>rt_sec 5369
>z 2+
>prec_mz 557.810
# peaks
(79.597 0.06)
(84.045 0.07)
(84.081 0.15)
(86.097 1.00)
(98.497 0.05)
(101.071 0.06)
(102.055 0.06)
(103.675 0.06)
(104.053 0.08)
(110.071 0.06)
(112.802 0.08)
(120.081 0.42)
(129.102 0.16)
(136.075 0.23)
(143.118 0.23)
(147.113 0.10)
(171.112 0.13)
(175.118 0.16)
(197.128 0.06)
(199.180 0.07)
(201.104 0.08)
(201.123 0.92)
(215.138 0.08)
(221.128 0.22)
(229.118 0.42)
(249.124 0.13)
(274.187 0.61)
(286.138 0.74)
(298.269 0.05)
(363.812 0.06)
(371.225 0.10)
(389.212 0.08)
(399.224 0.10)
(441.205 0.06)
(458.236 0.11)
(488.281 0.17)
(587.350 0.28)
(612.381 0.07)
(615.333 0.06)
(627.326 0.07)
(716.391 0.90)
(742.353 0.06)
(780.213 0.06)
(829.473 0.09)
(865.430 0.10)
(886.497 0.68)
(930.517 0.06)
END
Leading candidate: DLGIEVVDVR (prob. 99%)
Elemental formula: C48H83N13O17
Monoisotopic mass: 1113.6030 Da
Matched intensity: 70%
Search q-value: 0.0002
Protein: Protein HflC (hflC, A0A073KTB9)
Residues: 164-173
Peak labels:
84.045 immonium E-18
86.097 immonium L/I
102.055 immonium E
143.118 internal-LG-28
171.112 internal-LG
175.118 y1
201.123 a2
229.118 b2
274.187 y2
286.138 b3
371.225 a4
389.212 y3
399.224 b4
488.281 y4
587.350 y5
627.326 b6
716.391 y6
829.473 y7
886.497 y8

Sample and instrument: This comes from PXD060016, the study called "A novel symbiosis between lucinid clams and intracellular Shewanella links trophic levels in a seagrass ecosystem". Sample details: organism: Loripes orbiculatus with symbionts (Candidatus Thiodiazotropha taylori, Shewanella sp.); material: gill tissue; setting: intertidal seagrass sediment. The protease used was trypsin. Peptides were fragmented with HCD and the spectra were recorded on Q Exactive HF.